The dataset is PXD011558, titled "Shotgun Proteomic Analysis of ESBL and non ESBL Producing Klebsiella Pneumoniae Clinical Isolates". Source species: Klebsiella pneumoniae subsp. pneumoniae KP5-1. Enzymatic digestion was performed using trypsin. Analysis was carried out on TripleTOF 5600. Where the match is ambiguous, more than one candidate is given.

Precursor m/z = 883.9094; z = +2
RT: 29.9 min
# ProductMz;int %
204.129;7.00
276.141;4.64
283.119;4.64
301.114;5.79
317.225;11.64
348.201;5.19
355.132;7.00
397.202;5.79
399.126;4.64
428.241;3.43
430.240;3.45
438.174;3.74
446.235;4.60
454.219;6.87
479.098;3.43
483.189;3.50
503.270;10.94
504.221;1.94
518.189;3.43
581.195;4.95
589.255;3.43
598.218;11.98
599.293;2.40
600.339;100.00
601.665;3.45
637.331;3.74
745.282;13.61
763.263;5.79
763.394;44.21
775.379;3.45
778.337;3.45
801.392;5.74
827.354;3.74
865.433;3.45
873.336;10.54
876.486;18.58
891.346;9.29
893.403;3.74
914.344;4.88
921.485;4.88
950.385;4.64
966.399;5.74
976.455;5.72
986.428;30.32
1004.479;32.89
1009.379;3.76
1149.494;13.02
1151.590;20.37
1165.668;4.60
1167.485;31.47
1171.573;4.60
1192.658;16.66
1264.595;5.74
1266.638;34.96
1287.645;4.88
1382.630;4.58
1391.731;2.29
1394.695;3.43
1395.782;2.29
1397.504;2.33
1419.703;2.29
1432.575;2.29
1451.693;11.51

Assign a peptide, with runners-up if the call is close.
EADGQDFQLYPGELGK - confident, 99%

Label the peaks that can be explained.
y2 204.129 | internal DGQ 301.114 | y3 317.225 | b4-H2O 355.132 | internal PGEL 397.202 | y4-H2O 428.241 | y8-NH3^2+ 430.240 | b5-H2O 483.189 | y5 503.270 | b6-H2O 598.218 | y6 600.339 | b7-H2O 745.282 | b7 763.263 | y7 763.394 | y14-NH3^2+ 775.379 | b8-H2O 873.336 | y8 876.486 | b8 891.346 | b9-H2O 986.428 | b10-H2O 1149.494 | y10 1151.590 | b10 1167.485 | b11 1264.595 | y11 1266.638 | y12 1394.695 | b13-H2O 1432.575 | y13 1451.693

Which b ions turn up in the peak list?
b7, b8, b10 and b11.

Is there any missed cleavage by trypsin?
No missed cleavages.

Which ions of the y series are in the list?
y2, y3, y5, y6, y7, y8, y10, y11, y12 and y13.

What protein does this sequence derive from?
Probable Fe(2+)-trafficking protein (KPN78578_33300, A6TDX0), residues 13 to 28.